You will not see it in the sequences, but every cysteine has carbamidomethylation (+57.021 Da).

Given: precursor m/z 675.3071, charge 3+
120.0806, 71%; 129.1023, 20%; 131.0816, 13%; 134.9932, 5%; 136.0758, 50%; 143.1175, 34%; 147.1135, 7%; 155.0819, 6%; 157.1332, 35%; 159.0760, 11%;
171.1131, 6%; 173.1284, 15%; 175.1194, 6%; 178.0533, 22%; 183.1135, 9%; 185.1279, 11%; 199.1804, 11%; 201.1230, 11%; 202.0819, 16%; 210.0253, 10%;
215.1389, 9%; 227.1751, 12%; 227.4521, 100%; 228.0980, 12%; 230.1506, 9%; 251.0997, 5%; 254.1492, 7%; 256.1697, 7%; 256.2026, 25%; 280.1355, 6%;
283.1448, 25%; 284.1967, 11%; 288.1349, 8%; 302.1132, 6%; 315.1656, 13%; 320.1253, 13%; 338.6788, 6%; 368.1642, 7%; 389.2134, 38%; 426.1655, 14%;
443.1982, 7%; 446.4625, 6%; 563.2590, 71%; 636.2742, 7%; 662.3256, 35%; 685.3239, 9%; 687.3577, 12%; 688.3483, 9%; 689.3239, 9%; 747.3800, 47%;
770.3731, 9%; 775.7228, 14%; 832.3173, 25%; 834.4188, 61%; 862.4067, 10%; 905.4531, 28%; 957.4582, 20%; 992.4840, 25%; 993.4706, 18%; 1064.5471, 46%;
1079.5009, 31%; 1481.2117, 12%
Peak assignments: 120.08 = imm(F) | 129.10 = y1-H2O | 136.08 = imm(Y) | 147.11 = y1 | 283.14 = a2 | 320.13 = FGD internal | 338.68 = y6++ | 426.17 = b3 | 563.26 = y5 | 747.38 = y7 | 832.32 = b7 | 834.42 = y8 | 905.45 = y9 | 992.48 = y10 | 1079.50 = y11
Best candidate: YFDSFGDLSSASAIM(ox)GN(deam)PK
Certainty: fair
Measured neutral mass: 2022.899 Da

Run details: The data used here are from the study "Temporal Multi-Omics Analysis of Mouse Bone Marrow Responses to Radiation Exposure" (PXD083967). The sample analysed here came from Mus musculus. Conditions of this sample: strain: C57BL/6; material: bone marrow; method: proteomics LC-MS/MS, Orbitrap Exploris 240. The protease used was trypsin.